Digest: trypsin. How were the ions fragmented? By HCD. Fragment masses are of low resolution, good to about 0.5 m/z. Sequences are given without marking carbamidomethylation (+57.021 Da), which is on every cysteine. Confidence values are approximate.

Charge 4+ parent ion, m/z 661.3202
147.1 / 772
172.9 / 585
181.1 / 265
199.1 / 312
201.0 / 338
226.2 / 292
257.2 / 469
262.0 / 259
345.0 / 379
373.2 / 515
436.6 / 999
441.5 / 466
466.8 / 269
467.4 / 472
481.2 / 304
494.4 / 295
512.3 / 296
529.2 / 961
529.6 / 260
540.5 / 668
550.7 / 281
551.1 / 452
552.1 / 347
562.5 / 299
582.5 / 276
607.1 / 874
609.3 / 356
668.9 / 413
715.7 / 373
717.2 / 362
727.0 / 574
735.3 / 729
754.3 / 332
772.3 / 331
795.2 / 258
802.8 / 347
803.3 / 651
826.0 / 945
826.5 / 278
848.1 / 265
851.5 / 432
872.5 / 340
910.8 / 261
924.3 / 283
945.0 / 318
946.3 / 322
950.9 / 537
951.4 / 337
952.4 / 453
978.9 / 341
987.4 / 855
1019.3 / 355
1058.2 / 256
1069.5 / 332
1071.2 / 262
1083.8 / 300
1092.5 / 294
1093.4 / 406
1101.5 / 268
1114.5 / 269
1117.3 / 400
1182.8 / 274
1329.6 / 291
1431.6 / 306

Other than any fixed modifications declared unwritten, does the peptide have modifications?
Modifications to report: none.

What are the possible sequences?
{"LSQEFHSLEDKLDLDHKSEEDK": "99%"}

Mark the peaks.
147.1: y(1), 172.9: a(2), 201.0: b(2), 262.0: y(2), 494.4: y(8)++, 550.7: y(9)++, 607.1: y(5), 735.3: y(6), 772.3: b(13)++ or y(19)+++, 872.5: y(7), 924.3: b(8)-H2O, 950.9: y(16)++, 987.4: y(8), 1019.3: y(17)++, 1071.2: b(9), 1093.4: y(18)++

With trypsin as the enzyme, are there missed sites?
2, located after K11 and K17.

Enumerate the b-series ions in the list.
b2 and b9.

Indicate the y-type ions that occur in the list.
y1, y2, y5, y6, y7, y8, y9, y16, y17 and y18.